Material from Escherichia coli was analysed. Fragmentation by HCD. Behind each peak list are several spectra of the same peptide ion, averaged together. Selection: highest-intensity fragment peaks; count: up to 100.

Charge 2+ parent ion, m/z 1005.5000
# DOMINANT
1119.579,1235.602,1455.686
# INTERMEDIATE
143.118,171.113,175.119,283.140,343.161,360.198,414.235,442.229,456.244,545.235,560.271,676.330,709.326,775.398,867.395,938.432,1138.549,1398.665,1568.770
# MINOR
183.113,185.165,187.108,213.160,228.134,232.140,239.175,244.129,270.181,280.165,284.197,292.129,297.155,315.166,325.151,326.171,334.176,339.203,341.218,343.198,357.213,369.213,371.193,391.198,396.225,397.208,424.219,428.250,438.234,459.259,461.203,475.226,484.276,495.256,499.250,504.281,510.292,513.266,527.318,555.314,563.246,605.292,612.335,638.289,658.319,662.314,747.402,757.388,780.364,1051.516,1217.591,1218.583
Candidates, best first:
* AVGDVIGYPSLASAAYDQGR (0.99)
Mods: none
Elemental formula: C88H136N24O30
Explained intensity: 74%
Taxon: Escherichia coli
Stretches of unproven order: A1-V2
Interpreted peaks: a(2) = 143.12; b(2) = 171.11; y(1) = 175.12; VI-CO internal = 185.17; VI internal = 213.16; b(3) = 228.13; y(2) = 232.14; VIG internal = 270.18; a(4) = 315.17; b(4)-H2O = 325.15; IGY internal = 334.18; b(4) = 343.16; LASA internal = 343.20; y(3) = 360.20; PSLA internal = 369.21; VGDV internal = 371.19; a(5) = 414.24; b(5)-H2O = 424.22; b(5) = 442.23; PSLAS internal = 456.24; y(4) = 475.23; a(6) = 527.32; b(6) = 555.31; b(7) = 612.34; y(5) = 638.29; y(6) = 709.33; a(8) = 747.40; b(8)-H2O = 757.39; b(8) = 775.40; y(7) = 780.36; y(8) = 867.40; y(9) = 938.43; y(10) = 1051.52; y(11) = 1138.55; y(12)-H2O = 1217.59; y(12)-NH3 = 1218.58; y(12) = 1235.60; y(13) = 1398.67; y(14) = 1455.69; y(15) = 1568.77